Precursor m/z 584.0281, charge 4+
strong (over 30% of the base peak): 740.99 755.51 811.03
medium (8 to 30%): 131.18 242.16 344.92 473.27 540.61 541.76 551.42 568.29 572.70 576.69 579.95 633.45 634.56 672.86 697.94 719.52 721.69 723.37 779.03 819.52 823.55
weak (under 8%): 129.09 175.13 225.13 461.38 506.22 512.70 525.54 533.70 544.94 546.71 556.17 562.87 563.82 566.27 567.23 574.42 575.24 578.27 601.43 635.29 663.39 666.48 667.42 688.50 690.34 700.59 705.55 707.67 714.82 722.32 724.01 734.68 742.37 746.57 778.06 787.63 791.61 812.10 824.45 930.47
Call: LGM(ox)DYDGRPHSGLDDSKNIAR
Estimated probability: 99%
Other candidates: none close
Formula: C96H153N31O35S; Calculated monoisotopic mass: 2332.0866 Da; Precursor error: -1.4 ppm; Matched intensity: 28%
Annotation:
y1	175.13
y6²⁺	344.92
y4	473.27
y15³⁺	541.76
y10²⁺	544.94
a5	568.29
y5	601.43
y17³⁺	634.56
y18³⁺	672.86
y6	688.50
y13²⁺	705.55
y19³⁺	721.69
y20³⁺	740.99
b15²⁺	823.55

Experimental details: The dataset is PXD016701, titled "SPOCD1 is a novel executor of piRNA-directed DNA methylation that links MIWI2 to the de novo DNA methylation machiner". The sample originates from Mus musculus. Sample details: material: foetal testis; time: embryonic day 16.5; genotype: wild type; treatment: benzonase; extract: anti-HA immunoprecipitation. Protease for the digest: trypsin. Acquisition details: instrument Orbitrap Fusion Lumos, fragmentation HCD. Fragment masses are of low resolution, good to about 0.5 m/z.